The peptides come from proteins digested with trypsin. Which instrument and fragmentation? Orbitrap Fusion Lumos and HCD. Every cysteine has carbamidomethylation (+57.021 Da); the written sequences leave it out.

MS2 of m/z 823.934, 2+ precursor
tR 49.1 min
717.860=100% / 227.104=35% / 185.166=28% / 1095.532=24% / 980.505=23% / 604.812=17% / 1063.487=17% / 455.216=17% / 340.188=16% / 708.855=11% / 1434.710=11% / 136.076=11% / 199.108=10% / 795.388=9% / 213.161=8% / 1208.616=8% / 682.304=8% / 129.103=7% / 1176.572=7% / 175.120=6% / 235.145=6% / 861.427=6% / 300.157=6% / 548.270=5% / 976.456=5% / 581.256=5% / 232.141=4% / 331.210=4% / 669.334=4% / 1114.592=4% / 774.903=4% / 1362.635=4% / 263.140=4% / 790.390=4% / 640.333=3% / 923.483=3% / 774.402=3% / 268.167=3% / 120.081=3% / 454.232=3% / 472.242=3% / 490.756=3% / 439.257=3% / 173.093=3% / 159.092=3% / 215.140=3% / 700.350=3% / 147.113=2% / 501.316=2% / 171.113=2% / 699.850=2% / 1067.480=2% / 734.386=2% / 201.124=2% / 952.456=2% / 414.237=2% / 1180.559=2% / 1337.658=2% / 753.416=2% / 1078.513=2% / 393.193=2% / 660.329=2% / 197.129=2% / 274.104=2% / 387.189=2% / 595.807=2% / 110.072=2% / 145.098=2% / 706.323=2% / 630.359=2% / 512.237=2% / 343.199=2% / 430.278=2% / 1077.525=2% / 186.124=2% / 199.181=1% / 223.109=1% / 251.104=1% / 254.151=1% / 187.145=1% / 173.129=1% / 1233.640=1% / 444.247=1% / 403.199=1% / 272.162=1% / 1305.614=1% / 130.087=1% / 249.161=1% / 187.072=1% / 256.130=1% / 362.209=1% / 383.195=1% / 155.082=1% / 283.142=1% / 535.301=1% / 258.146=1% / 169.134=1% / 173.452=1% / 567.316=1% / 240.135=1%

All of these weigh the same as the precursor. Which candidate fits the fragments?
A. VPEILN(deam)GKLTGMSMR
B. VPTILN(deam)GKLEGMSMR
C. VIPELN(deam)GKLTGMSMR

Answer: C, VIPELN(deam)GKLTGMSMR. Matches (b and y ions) = 15 for A, 5 for B and 19 for C.

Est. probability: 99%
Peak labels:
y1: 175.12
y3: 393.19
y5: 581.26
y6: 682.30
y7: 795.39
y8: 923.48
y9: 980.51
y9++: 490.76
y10: 1095.53
y10++: 548.27
y11: 1208.62
y11++: 604.81
y12: 1337.66
y12++: 669.33
y13: 1434.71
y13++: 717.86
y14++: 774.40
b2: 213.16
b4: 439.26
y10-H2O: 1077.53
y10-NH3: 1078.51
y11-H2O++: 595.81
y12-H2O++: 660.33
y13-H2O++: 708.86
a2: 185.17
internal GK: 186.12
internal LT-CO: 187.15
internal LT-H2O: 197.13
internal PE-CO: 199.11
internal LT: 215.14
internal PE: 227.10
internal LTG-H2O: 254.15
internal LTG: 272.16
internal IPE: 340.19
internal LTGM: 403.20
internal LN(deam)GK: 414.24
internal PELN(deam): 455.22
internal PELN(deam)G: 512.24
internal PELN(deam)GK: 640.33
y14++ M+1: 774.90